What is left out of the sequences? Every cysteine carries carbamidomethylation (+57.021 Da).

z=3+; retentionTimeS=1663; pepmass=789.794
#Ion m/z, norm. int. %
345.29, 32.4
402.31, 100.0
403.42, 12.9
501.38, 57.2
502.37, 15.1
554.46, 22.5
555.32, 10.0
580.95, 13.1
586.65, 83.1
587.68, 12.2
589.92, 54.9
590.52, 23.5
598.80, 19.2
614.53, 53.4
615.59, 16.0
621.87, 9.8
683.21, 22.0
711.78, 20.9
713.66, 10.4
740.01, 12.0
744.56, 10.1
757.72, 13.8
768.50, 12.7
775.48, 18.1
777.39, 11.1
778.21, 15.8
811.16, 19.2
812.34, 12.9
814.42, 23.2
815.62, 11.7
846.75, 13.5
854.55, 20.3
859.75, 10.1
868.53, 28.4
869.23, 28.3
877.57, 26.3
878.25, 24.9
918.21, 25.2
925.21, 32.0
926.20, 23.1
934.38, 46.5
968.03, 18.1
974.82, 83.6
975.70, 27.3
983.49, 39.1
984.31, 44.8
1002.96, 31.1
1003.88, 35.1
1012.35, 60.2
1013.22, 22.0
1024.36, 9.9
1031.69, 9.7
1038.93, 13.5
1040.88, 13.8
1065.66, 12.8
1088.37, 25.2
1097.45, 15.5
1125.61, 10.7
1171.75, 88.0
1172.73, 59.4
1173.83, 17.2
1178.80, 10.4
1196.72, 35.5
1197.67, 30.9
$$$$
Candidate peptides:
- LIDKASLLGLTAPEMTVLVGGLR (secure, 99%)
Monoisotopic mass: 2366.3607 Da; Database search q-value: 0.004; From protein: Catalase-peroxidase (katG, A0AA86M8G9); Position in protein: 599-621; Order not fixed by the main ion series: L1-L8, G9-T11, P13-T16
Ions assigned:
402.31 y4
1171.75 y11
974.82 b19-H2O^2
586.65 y11^2
1012.35 b20^2
1172.73 y11 iso1
501.38 y5
589.92 b12-H2O^2
614.53 y6
934.38 b18^2
983.49 b19^2
1196.72 b12
345.29 y3
925.21 b18-H2O^2
1197.67 b12 iso1
868.53 b17-H2O^2
877.57 b17^2
1088.37 b22-H2O^2
554.46 b11-H2O^2
854.55 b8
615.59 y6 iso1
1097.45 b22^2
502.37 y5 iso1
1040.88 b21^2
757.72 y15^2
403.42 y4 iso1
768.50 b15-H2O^2
713.66 y7
1178.80 b12-H2O
621.87 y12^2
1031.69 b21-H2O^2

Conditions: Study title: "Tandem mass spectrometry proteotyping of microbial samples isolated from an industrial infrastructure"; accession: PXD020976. Cell pellets lysed in LDS buffer with bead-beating, short SDS-PAGE migration, in-gel trypsin digestion, nanoLC C18 gradient, LTQ-Orbitrap XL MS/MS. Proteins were subjected to digestion with trypsin. Fragment tolerance: 0.5 m/z.